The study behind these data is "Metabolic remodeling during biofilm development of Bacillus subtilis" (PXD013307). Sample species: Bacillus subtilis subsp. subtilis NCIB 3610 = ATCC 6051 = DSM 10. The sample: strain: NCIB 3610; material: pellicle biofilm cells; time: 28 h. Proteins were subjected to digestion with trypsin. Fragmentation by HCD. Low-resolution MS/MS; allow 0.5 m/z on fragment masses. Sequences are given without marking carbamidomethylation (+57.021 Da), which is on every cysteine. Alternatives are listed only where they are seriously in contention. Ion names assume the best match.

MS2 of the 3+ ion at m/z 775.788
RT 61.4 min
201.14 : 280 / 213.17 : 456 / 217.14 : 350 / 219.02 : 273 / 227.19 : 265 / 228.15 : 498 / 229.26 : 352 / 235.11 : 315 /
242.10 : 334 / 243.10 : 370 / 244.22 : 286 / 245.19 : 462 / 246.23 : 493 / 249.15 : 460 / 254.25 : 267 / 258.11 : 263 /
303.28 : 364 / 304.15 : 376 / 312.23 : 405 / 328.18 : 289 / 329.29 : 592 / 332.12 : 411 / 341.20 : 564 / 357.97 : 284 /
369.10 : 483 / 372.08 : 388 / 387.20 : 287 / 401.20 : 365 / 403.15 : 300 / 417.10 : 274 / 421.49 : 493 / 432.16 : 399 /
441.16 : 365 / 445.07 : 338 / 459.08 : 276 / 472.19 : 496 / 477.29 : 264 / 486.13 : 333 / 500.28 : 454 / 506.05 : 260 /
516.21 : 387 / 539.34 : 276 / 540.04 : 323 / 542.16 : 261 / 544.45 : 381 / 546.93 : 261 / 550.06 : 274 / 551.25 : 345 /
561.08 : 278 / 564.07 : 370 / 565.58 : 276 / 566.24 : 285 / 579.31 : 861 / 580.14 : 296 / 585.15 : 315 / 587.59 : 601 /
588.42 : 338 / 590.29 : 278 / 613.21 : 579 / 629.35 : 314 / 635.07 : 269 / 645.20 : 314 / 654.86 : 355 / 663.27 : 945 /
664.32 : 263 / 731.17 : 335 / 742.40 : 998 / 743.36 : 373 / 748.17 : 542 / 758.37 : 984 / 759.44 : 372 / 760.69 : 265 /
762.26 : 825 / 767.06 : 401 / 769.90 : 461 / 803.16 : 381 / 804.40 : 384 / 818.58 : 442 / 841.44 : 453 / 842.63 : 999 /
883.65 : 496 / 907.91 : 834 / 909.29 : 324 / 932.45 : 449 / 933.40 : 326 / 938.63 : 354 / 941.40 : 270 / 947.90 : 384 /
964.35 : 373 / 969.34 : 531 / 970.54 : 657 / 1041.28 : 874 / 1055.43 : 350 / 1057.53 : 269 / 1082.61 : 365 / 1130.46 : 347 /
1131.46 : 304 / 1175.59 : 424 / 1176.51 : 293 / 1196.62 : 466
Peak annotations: y2 +VK 246.23, y3 +G 303.28, y4 +E 432.16, y5 +E 561.08, y7 +LE 803.16, y8 +E 932.45, y9 +K[Butyryl] 1130.46, y9(2+) 566.24, b3 +RLV 369.10, b5 +PL 579.31, b6 +Y 742.40, b7 +V 841.44, b9 +QL 1082.61, b9(2+) 542.16, b12(2+) +LK[Butyryl]E 762.26, b13(2+) +L 818.58, a2 242.10, a3 341.20, precursor-H2O(3+) 769.90, b5 isotope 580.14, b6 isotope 743.36, y8 isotope 933.40, y9 isotope 1131.46
Leading candidate: RLVPLYVQLLK[Butyryl]ELEEEGVK
Confidence: very likely, 90%
PTMs: butyrylation on K11 | Formula: C108H181N25O31 | Matched intensity: 25% | Bond coverage: 13 of 18 | Protein: 5-methyltetrahydropteroyltriglutamate--homocysteine methyltransferase (metE, P80877) | Measured neutral mass: 2324.342 Da